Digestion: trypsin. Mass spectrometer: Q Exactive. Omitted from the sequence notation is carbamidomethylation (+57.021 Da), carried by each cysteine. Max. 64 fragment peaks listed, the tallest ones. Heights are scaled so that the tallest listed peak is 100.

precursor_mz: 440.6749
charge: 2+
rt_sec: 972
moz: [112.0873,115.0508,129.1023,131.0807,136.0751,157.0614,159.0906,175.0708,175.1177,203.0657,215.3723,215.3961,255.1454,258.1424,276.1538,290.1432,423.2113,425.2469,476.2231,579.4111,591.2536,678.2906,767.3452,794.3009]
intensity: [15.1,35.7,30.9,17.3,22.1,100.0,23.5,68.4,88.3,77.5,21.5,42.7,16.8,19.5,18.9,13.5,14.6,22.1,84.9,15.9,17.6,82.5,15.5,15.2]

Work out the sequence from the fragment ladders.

The precursor is at m/z 440.6749, its charge is 2+, and its neutral mass is 879.335 Da.

y ions in order from the C-terminus, measured from water plus a proton (19.018):
y1 175.1177: +156.0999 = R
y2 290.1432: +115.0255 = D
y3 476.2231: +186.0799 = W
y4 591.2536: +115.0305 = D
y5 678.2906: +87.0370 = S
Beyond the last y ion, up to the whole peptide (MH+): 202.05 = a gap (could be D + S, in either order)

Together the steps give <202.05>SDWDR, with each open stretch written as its mass.

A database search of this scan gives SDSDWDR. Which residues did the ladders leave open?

202.05 = SD (calculated 202.059)
Whole peptide: calculated 879.336 Da, measured 879.335.

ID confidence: 99%
Peak annotations: 112.09 -> R-NH3 immonium, 159.09 -> W immonium, 175.07 -> a2, 175.12 -> y1, 203.07 -> b2, 290.14 -> y2, 476.22 -> y3, 591.25 -> y4, 678.29 -> y5